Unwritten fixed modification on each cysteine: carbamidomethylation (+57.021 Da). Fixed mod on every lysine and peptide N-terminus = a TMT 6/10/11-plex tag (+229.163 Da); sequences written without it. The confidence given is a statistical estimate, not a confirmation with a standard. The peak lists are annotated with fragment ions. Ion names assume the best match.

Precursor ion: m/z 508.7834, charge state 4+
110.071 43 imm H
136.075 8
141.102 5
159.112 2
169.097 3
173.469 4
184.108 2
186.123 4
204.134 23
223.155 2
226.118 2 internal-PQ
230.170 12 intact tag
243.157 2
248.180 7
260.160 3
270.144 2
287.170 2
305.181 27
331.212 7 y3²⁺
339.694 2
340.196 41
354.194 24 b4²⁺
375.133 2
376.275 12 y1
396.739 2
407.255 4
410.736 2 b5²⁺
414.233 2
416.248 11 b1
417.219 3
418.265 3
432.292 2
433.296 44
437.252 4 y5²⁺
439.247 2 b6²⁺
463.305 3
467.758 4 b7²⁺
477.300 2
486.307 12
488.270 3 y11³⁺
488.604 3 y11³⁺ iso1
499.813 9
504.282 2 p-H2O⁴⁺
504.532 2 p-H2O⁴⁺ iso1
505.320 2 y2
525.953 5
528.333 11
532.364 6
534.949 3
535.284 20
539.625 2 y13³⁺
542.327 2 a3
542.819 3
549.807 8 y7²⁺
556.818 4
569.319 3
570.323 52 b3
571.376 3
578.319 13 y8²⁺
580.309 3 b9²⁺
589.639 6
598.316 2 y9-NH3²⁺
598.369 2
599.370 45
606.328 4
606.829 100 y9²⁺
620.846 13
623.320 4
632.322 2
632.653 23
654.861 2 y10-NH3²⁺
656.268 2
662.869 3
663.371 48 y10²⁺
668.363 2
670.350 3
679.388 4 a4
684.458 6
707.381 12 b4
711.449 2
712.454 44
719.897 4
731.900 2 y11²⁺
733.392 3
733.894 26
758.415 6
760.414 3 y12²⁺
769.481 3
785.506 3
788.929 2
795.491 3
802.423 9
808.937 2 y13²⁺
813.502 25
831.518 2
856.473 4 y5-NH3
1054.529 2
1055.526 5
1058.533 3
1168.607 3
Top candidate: WPGHLGGPQPDREK
Confidence: 99%
Mods: only the fixed ones
Chemical formula: C86[13C]8H144N24[15N]2O24
Monoisotopic mass: 2031.1056 Da
Error: -0.5 ppm
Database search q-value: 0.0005
Order not fixed by the main ion series: P8-Q9, P10-D11

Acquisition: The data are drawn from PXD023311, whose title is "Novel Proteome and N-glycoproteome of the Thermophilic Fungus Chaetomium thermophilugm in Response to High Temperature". This one is from Thermochaetoides thermophila. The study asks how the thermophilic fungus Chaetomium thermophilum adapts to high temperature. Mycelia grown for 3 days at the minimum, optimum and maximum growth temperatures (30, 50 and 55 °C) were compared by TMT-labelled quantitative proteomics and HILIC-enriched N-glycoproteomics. The sample: strain: CGMCC 3.17990; material: mycelium; medium: CCM medium; time: 3 days growth; temperature: 30, 50 and 55 °C mixed in one TMT set; fraction: 11. Proteolysis: trypsin. Instrument used: Q Exactive Plus. Fragmentation used: HCD.